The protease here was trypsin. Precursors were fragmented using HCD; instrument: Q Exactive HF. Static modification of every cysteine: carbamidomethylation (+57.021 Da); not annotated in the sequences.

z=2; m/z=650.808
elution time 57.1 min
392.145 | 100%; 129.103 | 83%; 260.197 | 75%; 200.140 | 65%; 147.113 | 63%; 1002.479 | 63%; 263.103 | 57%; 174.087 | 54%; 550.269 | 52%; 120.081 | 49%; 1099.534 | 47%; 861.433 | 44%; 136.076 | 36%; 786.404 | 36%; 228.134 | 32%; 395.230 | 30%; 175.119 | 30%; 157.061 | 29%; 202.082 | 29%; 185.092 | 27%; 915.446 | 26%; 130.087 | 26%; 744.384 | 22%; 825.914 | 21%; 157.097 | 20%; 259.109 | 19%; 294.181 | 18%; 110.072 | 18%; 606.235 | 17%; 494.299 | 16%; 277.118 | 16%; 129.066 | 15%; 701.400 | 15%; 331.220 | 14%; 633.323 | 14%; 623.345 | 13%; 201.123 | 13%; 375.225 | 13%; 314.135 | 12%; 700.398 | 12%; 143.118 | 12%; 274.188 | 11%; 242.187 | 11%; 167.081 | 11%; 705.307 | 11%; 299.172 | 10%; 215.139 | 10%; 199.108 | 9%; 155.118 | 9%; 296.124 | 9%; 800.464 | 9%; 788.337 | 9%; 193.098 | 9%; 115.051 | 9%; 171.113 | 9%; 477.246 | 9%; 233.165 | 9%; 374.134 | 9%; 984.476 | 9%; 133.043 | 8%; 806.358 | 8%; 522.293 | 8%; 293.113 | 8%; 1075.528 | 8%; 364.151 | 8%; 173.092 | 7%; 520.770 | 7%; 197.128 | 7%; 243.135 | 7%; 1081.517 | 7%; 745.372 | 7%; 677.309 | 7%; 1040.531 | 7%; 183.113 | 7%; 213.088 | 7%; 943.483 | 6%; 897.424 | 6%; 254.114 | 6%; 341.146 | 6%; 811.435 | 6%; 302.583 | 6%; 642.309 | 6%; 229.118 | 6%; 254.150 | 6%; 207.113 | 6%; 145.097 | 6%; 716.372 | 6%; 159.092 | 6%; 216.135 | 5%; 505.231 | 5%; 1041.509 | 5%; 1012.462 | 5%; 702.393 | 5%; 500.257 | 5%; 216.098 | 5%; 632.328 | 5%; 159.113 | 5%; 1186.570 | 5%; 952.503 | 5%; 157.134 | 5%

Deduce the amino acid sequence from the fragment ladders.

A precursor at m/z 650.808 with charge 2+ means a neutral mass of 1299.601 Da.

The y ions, taken from the C-terminus, build up from water plus a proton (19.018):
y1 147.113: +128.095 = K
y2 294.181: +147.068 = F
y3 395.230: +101.049 = T
y4 494.299: +99.069 = V
y5 623.345: +129.046 = E
y6 786.404: +163.059 = Y
y7 915.446: +129.042 = E
y8 1002.479: +87.033 = S
y9 1099.534: +97.055 = P
y10 1186.570: +87.036 = S
Subtract the last y ion from the whole peptide (MH+): 114.04 = N

For the matched peptide, NSPSEYEVTFK, the calculated mass is 1299.598 Da.

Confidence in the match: 0.99
Ions assigned: F immonium 120.081, y(1)-H2O 129.103, y(1)-NH3 130.087, Y immonium 136.076, y(1) 147.113, a(2) 174.087, b(2) 202.082, y(2) 294.181, PSE-H2O internal 296.124, PSE internal 314.135, y(3) 395.230, y(4) 494.299, y(9)^2 550.269, y(5) 623.345, PSEYEV internal 705.307, y(6) 786.404, y(7) 915.446, y(8)-H2O 984.476, y(8) 1002.479, y(9)-H2O 1081.517, y(9) 1099.534, y(10) 1186.570